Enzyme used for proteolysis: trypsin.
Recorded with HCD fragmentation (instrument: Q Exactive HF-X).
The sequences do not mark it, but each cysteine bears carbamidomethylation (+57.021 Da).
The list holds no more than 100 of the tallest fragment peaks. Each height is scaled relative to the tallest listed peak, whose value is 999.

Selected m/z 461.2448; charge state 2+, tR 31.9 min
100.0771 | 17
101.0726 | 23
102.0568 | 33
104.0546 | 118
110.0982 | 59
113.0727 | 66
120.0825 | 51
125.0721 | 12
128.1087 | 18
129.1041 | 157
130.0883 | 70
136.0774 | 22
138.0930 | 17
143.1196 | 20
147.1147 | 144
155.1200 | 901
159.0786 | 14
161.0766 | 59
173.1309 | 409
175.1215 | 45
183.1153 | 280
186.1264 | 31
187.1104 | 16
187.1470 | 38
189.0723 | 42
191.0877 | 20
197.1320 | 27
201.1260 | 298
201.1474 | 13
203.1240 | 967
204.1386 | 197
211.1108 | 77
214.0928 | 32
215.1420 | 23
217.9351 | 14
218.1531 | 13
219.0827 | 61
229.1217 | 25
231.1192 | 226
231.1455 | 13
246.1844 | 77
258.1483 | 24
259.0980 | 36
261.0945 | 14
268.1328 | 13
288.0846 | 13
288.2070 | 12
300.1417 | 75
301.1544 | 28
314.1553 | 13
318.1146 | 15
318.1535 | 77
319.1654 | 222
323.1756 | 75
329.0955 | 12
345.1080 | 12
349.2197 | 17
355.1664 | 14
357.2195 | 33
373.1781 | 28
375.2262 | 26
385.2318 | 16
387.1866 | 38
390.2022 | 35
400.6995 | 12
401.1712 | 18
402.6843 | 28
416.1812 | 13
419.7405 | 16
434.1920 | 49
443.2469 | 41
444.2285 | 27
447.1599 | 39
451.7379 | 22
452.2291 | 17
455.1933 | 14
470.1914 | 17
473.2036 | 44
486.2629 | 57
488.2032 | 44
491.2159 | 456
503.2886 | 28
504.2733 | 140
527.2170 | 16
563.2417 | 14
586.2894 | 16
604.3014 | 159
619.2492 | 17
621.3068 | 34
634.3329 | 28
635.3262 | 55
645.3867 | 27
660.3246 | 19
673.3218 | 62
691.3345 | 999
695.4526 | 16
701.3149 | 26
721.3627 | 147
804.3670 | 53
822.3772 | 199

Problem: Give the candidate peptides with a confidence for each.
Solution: TVSMINEK
Reliability: 99%

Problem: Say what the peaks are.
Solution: imm. E at 102.06, imm. M at 104.05, y1-H2O at 129.10, y1-NH3 at 130.09, y1 at 147.11, a2 at 173.13, b2-H2O at 183.12, b2 at 201.13, y2-H2O at 258.15, y3-NH3 at 373.18, y3 at 390.20, y4-NH3 at 486.26, y4 at 503.29, y5 at 634.33, y6 at 721.36
Probably co-isolated: VMSIGDDGK (2+, m/z 461.23): y2 at 204.14, b2 at 231.12, b3 at 318.15, y3 at 319.17, y4 at 434.19, y5 at 491.22, y6 at 604.30, y7 at 691.33, y8 at 822.38